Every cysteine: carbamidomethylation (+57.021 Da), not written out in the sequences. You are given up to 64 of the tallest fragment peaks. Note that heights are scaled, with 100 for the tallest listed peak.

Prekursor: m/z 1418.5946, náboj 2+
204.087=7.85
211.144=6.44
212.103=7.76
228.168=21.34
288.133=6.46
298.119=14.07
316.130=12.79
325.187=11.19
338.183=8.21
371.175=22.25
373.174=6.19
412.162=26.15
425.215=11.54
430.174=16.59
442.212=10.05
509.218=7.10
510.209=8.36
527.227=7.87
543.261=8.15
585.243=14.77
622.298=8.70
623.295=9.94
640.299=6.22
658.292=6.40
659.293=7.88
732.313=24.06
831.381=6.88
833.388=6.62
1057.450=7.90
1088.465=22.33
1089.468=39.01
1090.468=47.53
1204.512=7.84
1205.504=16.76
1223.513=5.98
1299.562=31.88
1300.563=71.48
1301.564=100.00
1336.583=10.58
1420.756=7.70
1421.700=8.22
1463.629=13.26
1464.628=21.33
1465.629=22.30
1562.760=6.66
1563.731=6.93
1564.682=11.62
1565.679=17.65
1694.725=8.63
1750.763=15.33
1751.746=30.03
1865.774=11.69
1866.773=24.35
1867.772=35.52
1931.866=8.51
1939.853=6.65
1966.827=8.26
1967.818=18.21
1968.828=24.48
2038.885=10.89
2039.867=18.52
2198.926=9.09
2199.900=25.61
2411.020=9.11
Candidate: EWNPICATNGETYPN[+0.9840]PCVFCSYR (90%)
Modifications: deamidation on N15; Mass error: +0.7 ppm; Backbone bonds with an ion: 13 of 22; Protein match: Kazal-like domain-containing protein (A0A3Q2LLY5); Precursor neutral mass: 2835.175 Da
Annotation:
1301.564	y10 M+1
1300.563	y10
412.162	b3-H2O
732.313	y5
1088.465	y8
1465.629	y11 M+2
371.175	PIC internal
1464.628	y11 M+1
1565.679	y12 M+1
430.174	b3
585.243	y4
298.119	b2-H2O
1463.629	y11
316.130	b2
1564.682	y12
425.215	y3
325.187	NPI internal
442.212	PICA internal
622.298	b5-H2O
338.183	y2
543.261	PICAT internal
527.227	b4
509.218	b4-H2O
831.381	y6
288.133	a2
640.299	b5

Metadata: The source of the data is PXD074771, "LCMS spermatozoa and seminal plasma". The sample was taken from Equus caballus. The digest was prepared with trypsin. MS/MS on Q Exactive HF, fragmentation by HCD.